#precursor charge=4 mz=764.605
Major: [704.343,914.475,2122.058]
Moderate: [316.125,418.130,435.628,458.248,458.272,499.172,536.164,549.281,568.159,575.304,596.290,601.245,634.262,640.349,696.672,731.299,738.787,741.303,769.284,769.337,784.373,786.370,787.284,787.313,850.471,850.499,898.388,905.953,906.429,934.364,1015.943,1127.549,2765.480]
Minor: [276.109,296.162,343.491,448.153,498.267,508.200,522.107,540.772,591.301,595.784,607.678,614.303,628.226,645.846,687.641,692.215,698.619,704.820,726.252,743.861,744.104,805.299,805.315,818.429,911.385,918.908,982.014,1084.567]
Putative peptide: GM[Oxidation]ADEDGLEPTIDKPPEDSQPLEM[Oxidation]VGPR
Chance of being right: 90%
Modified residues: oxidation on M2 and oxidation on M24
Molecular formula: C127H203N33O50S2
Calculated mass: 3054.3798 Da
Cleavages seen: 8 of 27
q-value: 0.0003
Neutral mass: 3054.391 Da
Identified fragments: y5 575.304; b7-64 628.226; b7 692.215; y6 704.343; b8-64 741.303; y14^2 784.373; b8-18 787.284; b8 805.299; y16^2 905.953; y8 914.475; b9 934.364; y19 2122.058

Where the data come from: Digestion protease: trypsin.